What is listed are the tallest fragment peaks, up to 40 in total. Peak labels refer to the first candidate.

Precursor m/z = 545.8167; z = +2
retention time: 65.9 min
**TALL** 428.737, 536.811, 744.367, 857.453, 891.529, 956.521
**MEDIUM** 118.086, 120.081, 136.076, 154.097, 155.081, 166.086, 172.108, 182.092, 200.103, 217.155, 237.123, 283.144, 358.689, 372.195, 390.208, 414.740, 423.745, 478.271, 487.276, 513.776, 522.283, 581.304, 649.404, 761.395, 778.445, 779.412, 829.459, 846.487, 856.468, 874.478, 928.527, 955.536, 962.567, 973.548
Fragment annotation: 118.086 y1+, 136.076 imm Y, 172.108 a2+, 182.092 b2-H2O+, 200.103 b2+, 217.155 y2+, 372.195 b6-H2O++, 428.737 b7-H2O++, 478.271 b8-H2O++, 487.276 b8++, 536.811 p-H2O++, 581.304 b5-NH3+, 649.404 y5+, 744.367 b6-NH3+, 761.395 b6+, 778.445 y6+, 846.487 a7+, 856.468 b7-H2O+, 857.453 b7-NH3+, 874.478 b7+, 891.529 y7+, 955.536 b8-H2O+, 956.521 b8-NH3+, 962.567 y8+, 973.548 b8+
Call: QAIERYLVV
How sure: confident, 99%
Other candidates: n/a
Elemental formula: C50H83N13O14; Calculated mass: 1089.6182 Da; Matched intensity: 82%; Bonds covered: 7 of 8; Protein: E3 ubiquitin-protein ligase TRIP12 (TRIP12, Q14669); Species: Homo sapiens; Precursor neutral mass: 1089.619 Da

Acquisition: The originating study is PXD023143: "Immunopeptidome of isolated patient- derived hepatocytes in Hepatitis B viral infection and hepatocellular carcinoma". Sample from Homo sapiens. Experimental condition: extract: HLA-I bound peptides (immunoprecipitation). The workflow contained no protease digestion step. Spectra from Orbitrap Fusion Lumos, fragmentation method HCD.